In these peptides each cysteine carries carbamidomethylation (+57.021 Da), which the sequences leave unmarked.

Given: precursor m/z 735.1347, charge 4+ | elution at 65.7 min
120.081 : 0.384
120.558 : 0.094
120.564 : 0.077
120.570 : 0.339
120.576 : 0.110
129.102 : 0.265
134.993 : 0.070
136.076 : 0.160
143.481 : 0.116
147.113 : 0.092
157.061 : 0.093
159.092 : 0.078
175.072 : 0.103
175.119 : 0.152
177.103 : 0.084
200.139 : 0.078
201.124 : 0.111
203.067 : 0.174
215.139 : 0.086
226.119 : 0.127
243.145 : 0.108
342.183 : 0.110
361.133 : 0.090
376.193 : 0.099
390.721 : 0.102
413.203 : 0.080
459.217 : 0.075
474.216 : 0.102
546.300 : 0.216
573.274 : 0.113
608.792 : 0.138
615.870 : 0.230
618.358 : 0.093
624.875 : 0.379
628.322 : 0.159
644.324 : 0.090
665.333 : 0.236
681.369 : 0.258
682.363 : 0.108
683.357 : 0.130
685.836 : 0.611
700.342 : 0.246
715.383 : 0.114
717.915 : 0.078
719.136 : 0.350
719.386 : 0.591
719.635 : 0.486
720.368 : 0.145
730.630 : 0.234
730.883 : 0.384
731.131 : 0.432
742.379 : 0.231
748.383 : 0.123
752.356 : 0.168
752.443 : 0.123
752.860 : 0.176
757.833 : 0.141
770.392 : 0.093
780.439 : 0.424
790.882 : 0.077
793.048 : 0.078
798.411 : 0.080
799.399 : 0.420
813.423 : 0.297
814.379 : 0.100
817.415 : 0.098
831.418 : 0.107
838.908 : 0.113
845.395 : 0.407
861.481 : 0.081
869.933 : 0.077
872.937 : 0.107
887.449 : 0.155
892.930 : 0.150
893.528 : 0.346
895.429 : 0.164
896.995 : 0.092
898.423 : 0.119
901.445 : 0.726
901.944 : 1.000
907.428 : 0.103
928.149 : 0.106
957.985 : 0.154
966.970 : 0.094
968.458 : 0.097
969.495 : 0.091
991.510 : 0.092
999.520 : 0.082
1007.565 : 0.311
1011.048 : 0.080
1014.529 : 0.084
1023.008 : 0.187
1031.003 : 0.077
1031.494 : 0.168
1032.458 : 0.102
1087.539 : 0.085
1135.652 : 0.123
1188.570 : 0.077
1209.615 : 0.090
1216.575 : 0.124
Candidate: unidentified
Neutral mass: 2936.510 Da

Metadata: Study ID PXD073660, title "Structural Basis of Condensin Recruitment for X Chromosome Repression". Material from Caenorhabditis elegans was analysed. The study asks how the C. elegans dosage compensation condensin IDC is recruited to the X chromosomes and identifies SDC-3 as an adaptor binding the DPY-27 elbow. Purified recombinant condensin IDC subcomplexes and SDC-3 fragments were cross-linked with BS3 and analysed by cross-linking mass spectrometry to support cryo-EM structural modelling. Recorded for this sample: treatment: BS3 cross-linking; dose: 0.5 mM BS3; extract: in-gel trypsin digest of cross-linked bands. Cleavage enzyme: trypsin. Instrument | Orbitrap Ascend.